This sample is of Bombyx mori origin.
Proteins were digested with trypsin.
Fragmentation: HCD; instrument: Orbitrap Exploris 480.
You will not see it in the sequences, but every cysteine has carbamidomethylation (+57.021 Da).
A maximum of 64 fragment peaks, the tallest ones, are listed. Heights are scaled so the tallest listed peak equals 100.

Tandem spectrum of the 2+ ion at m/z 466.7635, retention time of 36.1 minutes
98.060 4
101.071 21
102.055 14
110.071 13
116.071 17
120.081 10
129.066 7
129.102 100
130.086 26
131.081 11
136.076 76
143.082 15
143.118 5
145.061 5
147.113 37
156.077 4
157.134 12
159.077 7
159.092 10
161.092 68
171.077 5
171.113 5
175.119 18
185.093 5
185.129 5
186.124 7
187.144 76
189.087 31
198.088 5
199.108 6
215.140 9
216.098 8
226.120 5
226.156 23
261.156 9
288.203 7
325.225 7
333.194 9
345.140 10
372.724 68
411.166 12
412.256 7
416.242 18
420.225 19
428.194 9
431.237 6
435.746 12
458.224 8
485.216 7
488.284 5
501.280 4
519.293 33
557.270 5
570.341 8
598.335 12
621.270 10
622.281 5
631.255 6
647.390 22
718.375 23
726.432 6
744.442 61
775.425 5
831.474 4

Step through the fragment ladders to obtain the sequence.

The precursor ion at m/z 466.7635 carries charge 2+, so its neutral mass is 931.512 Da.

y ions: C-terminus first, starting mass water plus a proton (19.018):
y1 147.113: +128.095 = K
y2 333.194: +186.081 = W
y3 420.225: +87.031 = S
y4 519.293: +99.068 = V
y5 647.390: +128.097 = K
y6 744.442: +97.052 = P
y7 831.474: +87.032 = S
MH+ - last y ion: 101.05 = T

The peptide that matches is TSPKVSWK, with a calculated mass of 931.513 Da.

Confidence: 0.99
Fragment assignments: y1-H2O 129.102, y1-NH3 130.086, y1 147.113, imm(W) 159.092, a2 161.092, b2-H2O 171.077, b2 189.087, b4-NH3^2 199.108, internal PKV 325.225, y2 333.194, y6^2 372.724, internal SPKV 412.256, y7^2 416.242, y3 420.225, y4-H2O 501.280, y4 519.293, internal PKVSW 598.335, y5 647.390, y6-H2O 726.432, y6 744.442, y7 831.474